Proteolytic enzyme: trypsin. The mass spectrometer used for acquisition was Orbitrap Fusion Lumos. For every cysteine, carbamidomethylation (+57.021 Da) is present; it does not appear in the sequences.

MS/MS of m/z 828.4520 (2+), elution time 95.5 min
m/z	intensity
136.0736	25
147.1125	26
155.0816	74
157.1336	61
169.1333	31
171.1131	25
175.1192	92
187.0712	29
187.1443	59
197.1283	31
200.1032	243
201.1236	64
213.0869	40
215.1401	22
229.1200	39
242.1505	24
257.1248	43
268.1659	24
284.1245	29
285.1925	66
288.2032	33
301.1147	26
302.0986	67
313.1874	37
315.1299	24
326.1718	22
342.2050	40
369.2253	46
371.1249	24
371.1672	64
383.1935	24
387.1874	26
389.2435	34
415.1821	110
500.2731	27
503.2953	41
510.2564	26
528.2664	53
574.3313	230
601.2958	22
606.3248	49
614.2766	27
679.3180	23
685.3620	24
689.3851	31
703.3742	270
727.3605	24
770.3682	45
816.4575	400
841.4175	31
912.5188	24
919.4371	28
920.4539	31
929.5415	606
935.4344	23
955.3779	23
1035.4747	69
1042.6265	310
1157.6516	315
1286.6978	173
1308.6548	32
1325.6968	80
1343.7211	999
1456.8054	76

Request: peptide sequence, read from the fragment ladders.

Precursor (2+) at m/z 828.4520: neutral mass 1654.889 Da.

Reading from the C-terminal end, the y series starts at water plus a proton (19.018):
y1 175.1192: +156.1014 = R
y2 288.2032: +113.0840 = L/I
y4 503.2953: +215.0921 = a gap consistent with N + T, or Q + S
y5 574.3313: +71.0360 = A
y6 703.3742: +129.0429 = E
y7 816.4575: +113.0833 = L/I
y8 929.5415: +113.0840 = L/I
y9 1042.6265: +113.0850 = L/I
y10 1157.6516: +115.0251 = D
y11 1286.6978: +129.0462 = E
y12 1343.7211: +57.0233 = G
y13 1456.8054: +113.0843 = L/I
The last y ion falls 199.09 short of MH+, which corresponds to a gap consistent with A + Q

Starting from a proton (1.007), the b series reads from the N-terminus:
b 200.1032: +199.0959 = a gap consistent with A + Q
b 313.1874: +113.0842 = L/I
b 614.2766: +301.0892 = a gap consistent with D + W
b 727.3605: +113.0839 = L/I

These steps get as far as [199.0959]LGEDLLLEA[215.0921]LR, leaving the gaps open. L stands for leucine or isoleucine, which have the same mass.

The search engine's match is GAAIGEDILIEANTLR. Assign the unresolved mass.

199.0959 = GAA (calculated 199.096)
215.0921 = NT (calculated 215.091)
The peptide's calculated mass is 1654.889 Da.

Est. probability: 99%
Fragment ions: 175.1192 (y1), 288.2032 (y2), 503.2953 (y4), 574.3313 (y5), 703.3742 (y6), 816.4575 (y7), 929.5415 (y8), 1042.6265 (y9), 1157.6516 (y10), 1286.6978 (y11), 1343.7211 (y12), 1456.8054 (y13), 200.1032 (b3), 313.1874 (b4), 614.2766 (b7), 727.3605 (b8), 685.3620 (y6-H2O), 912.5188 (y8-NH3), 1325.6968 (y12-H2O), 285.1925 (a4), 171.1131 (int(IG)), 187.0712 (int(GE)), 187.1443 (int(TL-CO)), 197.1283 (int(TL-H2O)), 201.1236 (int(DI-CO)), 215.1401 (int(TL)), 229.1200 (int(DI)), 242.1505 (int(AIG)), 302.0986 (int(GED)), 315.1299 (int(EAN)), 342.2050 (int(DIL)), 415.1821 (int(IGED))